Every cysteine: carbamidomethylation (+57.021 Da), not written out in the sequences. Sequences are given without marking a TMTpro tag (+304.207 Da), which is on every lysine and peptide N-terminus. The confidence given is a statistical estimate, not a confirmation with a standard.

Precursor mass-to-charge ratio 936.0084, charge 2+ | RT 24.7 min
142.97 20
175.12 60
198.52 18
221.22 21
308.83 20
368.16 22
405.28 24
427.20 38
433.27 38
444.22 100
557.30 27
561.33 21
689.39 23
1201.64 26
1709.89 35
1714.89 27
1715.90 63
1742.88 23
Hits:
1. QQQQQQQILPGDR (near certain)
Mods: only the fixed ones
Formula: C72[13C]7H132N24[15N]2O26
Error: +2.2 ppm
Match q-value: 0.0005
Protein: Misshapen-like kinase 1 (Mink1, Q9JM52)
Position in protein: 491-503
Annotation:
142.97 20 ?
175.12 60 y_1
198.52 18 ?
221.22 21 ?
308.83 20 ?
368.16 22 ?
405.28 24 a_1
427.20 38 y_4-NH3
433.27 38 b_1
444.22 100 y_4
557.30 27 y_5
561.33 21 b_2
689.39 23 b_3
1201.64 26 b_7
1709.89 35 ?
1714.89 27 ?
1715.90 63 ?
1742.88 23 ?

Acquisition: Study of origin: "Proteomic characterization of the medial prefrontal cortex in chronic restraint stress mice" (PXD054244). Species sampled: Mus musculus. Conditions of this sample: material: medial prefrontal cortex. The proteins had been digested by trypsin. Measured on Orbitrap Fusion Lumos.